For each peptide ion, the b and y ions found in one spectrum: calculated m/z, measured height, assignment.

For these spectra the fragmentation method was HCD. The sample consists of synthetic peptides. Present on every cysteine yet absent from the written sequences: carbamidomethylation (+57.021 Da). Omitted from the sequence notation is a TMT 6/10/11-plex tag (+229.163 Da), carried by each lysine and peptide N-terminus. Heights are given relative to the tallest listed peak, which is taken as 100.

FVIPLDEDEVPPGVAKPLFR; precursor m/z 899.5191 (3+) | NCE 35
[
[175.119,8] [y1]
[322.187,1] [y2]
[377.239,18] [b1]
[445.295,2] [y5(2+)]
[476.307,45] [b2]
[480.813,2] [y6(2+)]
[532.324,10] [y4]
[558.858,4] [y8(2+)]
[589.391,93] [b3]
[607.385,22] [y9(2+)]
[655.911,100] [y10(2+)]
[705.445,6] [y11(2+)]
[769.966,2] [y12(2+)]
[799.528,13] [b5]
[889.582,3] [y5]
[914.555,15] [b6]
[960.619,7] [y6]
[1043.597,6] [b7]
[1054.583,5] [y17(2+)]
[1116.709,7] [y8]
[1158.624,17] [b8]
[1213.762,40] [y9]
[1287.667,31] [b9]
[1310.815,76] [y10]
[1386.735,10] [b10]
[1409.883,3] [y11]
]

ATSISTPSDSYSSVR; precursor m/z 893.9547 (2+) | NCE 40
[
[175.119,57] [y1]
[274.187,4] [y2]
[301.207,49] [b1]
[361.219,7] [y3]
[402.255,26] [b2]
[448.251,9] [y4]
[489.287,58] [b3]
[602.371,27] [b4]
[611.315,5] [y5]
[689.403,31] [b5]
[698.347,100] [y6]
[790.451,34] [b6]
[813.374,8] [y7]
[900.406,4] [y8]
[974.536,3] [b8]
[997.458,29] [y9]
[1089.562,10] [b9]
[1098.506,8] [y10]
[1176.595,7] [b10]
[1185.538,20] [y11]
[1298.622,7] [y12]
[1385.654,9] [y13]
[1486.702,10] [y14]
]

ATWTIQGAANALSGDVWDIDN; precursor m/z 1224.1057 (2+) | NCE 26
[
[133.061,8] [y1]
[248.088,36] [y2]
[301.207,9] [b1]
[361.172,27] [y3]
[402.255,13] [b2]
[476.199,32] [y4]
[588.334,31] [b3]
[662.278,93] [y5]
[689.382,36] [b4]
[761.346,15] [y6]
[802.466,92] [b5]
[930.525,100] [b6]
[933.395,15] [y8]
[987.546,21] [b7]
[1020.427,35] [y9]
[1058.583,76] [b8]
[1129.620,67] [b9]
[1133.511,15] [y10]
[1204.548,5] [y11]
[1243.663,37] [b10]
[1314.700,57] [b11]
[1318.591,8] [y12]
[1389.628,5] [y13]
[1427.784,64] [b12]
[1514.816,17] [b13]
[1785.933,8] [b16]
]